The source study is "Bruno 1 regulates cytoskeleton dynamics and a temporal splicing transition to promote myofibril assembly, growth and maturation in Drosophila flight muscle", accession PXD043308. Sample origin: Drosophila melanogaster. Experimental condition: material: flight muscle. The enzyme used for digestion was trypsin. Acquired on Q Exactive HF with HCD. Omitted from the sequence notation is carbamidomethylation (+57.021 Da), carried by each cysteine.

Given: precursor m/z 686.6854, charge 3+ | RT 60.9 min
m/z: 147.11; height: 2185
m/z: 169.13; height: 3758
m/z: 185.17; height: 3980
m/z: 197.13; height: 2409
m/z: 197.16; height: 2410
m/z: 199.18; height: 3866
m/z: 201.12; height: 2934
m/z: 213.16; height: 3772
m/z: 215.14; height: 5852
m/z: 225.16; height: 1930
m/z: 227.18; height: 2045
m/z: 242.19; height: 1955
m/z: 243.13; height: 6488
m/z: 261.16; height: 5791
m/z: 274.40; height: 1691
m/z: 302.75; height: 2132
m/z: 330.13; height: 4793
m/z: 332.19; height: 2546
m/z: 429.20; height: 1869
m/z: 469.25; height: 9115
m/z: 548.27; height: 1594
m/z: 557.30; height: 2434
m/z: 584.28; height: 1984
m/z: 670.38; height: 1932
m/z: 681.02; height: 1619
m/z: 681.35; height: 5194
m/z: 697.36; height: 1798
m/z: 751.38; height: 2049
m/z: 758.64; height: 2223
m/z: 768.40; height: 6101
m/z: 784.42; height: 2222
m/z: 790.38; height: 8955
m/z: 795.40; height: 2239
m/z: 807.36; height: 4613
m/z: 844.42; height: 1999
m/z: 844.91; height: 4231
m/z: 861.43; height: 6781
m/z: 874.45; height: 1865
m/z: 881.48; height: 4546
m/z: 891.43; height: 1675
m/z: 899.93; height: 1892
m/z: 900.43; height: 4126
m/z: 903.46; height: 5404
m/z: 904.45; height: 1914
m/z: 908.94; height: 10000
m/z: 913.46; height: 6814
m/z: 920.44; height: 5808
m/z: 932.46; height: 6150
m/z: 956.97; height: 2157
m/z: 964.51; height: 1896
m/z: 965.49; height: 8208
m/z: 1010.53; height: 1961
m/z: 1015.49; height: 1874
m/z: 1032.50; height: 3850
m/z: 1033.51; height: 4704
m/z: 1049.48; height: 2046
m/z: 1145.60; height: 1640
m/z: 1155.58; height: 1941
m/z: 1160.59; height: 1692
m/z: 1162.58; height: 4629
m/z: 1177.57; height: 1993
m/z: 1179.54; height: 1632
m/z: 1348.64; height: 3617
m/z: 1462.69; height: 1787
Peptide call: KLEADINELEIALDHANK, carrying a sodium ion in place of a proton (+21.982 Da) at an undetermined site
Match probability: 0.90
Next best: none found
Precursor neutral mass: 2057.034 Da
Marked peaks:
m/z: 147.11; height: 2185; assignment: y1
m/z: 169.13; height: 3758; assignment: unassigned
m/z: 185.17; height: 3980; assignment: unassigned
m/z: 197.13; height: 2409; assignment: unassigned
m/z: 197.16; height: 2410; assignment: unassigned
m/z: 199.18; height: 3866; assignment: unassigned
m/z: 201.12; height: 2934; assignment: unassigned
m/z: 213.16; height: 3772; assignment: unassigned
m/z: 215.14; height: 5852; assignment: internal LE-CO
m/z: 225.16; height: 1930; assignment: b2-NH3
m/z: 227.18; height: 2045; assignment: unassigned
m/z: 242.19; height: 1955; assignment: b2
m/z: 243.13; height: 6488; assignment: internal LE
m/z: 261.16; height: 5791; assignment: y2
m/z: 274.40; height: 1691; assignment: unassigned
m/z: 302.75; height: 2132; assignment: unassigned
m/z: 330.13; height: 4793; assignment: unassigned
m/z: 332.19; height: 2546; assignment: y3
m/z: 429.20; height: 1869; assignment: internal LEAD
m/z: 469.25; height: 9115; assignment: y4
m/z: 548.27; height: 1594; assignment: unassigned
m/z: 557.30; height: 2434; assignment: b5
m/z: 584.28; height: 1984; assignment: y5
m/z: 670.38; height: 1932; assignment: b6
m/z: 681.02; height: 1619; assignment: precursor-NH3^3
m/z: 681.35; height: 5194; assignment: b12^2
m/z: 697.36; height: 1798; assignment: y6
m/z: 751.38; height: 2049; assignment: y13^2
m/z: 758.64; height: 2223; assignment: unassigned
m/z: 768.40; height: 6101; assignment: y7
m/z: 784.42; height: 2222; assignment: b7
m/z: 790.38; height: 8955; assignment: unassigned
m/z: 795.40; height: 2239; assignment: b14^2
m/z: 807.36; height: 4613; assignment: unassigned
m/z: 844.42; height: 1999; assignment: y15^2
m/z: 844.91; height: 4231; assignment: unassigned
m/z: 861.43; height: 6781; assignment: unassigned
m/z: 874.45; height: 1865; assignment: unassigned
m/z: 881.48; height: 4546; assignment: y8
m/z: 891.43; height: 1675; assignment: unassigned
m/z: 899.93; height: 1892; assignment: y16-H2O^2
m/z: 900.43; height: 4126; assignment: y16-NH3^2
m/z: 903.46; height: 5404; assignment: unassigned
m/z: 904.45; height: 1914; assignment: unassigned
m/z: 908.94; height: 10000; assignment: y16^2
m/z: 913.46; height: 6814; assignment: b8
m/z: 920.44; height: 5808; assignment: unassigned
m/z: 932.46; height: 6150; assignment: unassigned
m/z: 956.97; height: 2157; assignment: y17-NH3^2
m/z: 964.51; height: 1896; assignment: unassigned
m/z: 965.49; height: 8208; assignment: y17^2
m/z: 1010.53; height: 1961; assignment: unassigned
m/z: 1015.49; height: 1874; assignment: y9-NH3
m/z: 1032.50; height: 3850; assignment: y9
m/z: 1033.51; height: 4704; assignment: unassigned
m/z: 1049.48; height: 2046; assignment: unassigned
m/z: 1145.60; height: 1640; assignment: y10
m/z: 1155.58; height: 1941; assignment: unassigned
m/z: 1160.59; height: 1692; assignment: unassigned
m/z: 1162.58; height: 4629; assignment: unassigned
m/z: 1177.57; height: 1993; assignment: b10
m/z: 1179.54; height: 1632; assignment: unassigned
m/z: 1348.64; height: 3617; assignment: unassigned
m/z: 1462.69; height: 1787; assignment: unassigned